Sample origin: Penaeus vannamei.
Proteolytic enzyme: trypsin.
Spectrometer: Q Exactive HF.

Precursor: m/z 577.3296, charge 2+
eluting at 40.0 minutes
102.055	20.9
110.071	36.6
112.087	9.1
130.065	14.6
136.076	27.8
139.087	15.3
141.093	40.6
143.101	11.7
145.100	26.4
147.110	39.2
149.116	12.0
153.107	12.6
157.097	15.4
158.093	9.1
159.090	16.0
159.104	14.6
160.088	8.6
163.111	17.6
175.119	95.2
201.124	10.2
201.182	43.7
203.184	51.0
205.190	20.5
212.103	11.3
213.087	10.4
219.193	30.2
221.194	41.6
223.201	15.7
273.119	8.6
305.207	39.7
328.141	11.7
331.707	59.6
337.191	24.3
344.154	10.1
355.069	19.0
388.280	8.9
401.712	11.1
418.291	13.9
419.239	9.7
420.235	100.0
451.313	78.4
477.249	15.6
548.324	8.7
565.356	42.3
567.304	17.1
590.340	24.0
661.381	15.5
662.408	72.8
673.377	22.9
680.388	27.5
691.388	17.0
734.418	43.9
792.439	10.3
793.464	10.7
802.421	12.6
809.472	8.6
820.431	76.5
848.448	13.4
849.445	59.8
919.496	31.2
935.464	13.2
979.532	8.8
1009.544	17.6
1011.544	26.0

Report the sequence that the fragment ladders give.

The precursor's neutral mass is 1152.645 Da, given m/z 577.3296 and charge 2+.

For the b series, read from the N-terminus and start from a proton (1.007):
b1 420.235: +419.228 = D with the terminal +304.21
b2 567.304: +147.069 = F
b3 680.388: +113.084 = L/I
b4 793.464: +113.076 = L/I
b ion 979.532: +186.068 = possibly W, or A + D, or E + G (order not shown)
Mass difference, last b ion to MH+ minus H2O: 156.11 = R

These steps get as far as [iTRAQ8plex]-DFLL[gap 186.068]R, leaving the gaps open. L is written for L/I.

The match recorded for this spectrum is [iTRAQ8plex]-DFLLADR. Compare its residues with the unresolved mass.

AD accounts for the 186.068 gap (calc. 186.064).
Calculated mass 1152.645 Da; observed 1152.645 Da.

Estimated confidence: probable
Annotated peaks: 175.12 (y_1), 734.42 (y_6), 420.24 (b_1), 567.30 (b_2), 680.39 (b_3), 793.46 (b_4), 979.53 (b_6), 158.09 (y_1-NH3), 273.12 (y_2-NH3), 344.15 (y_3-NH3), 112.09 (imm(R-NH3))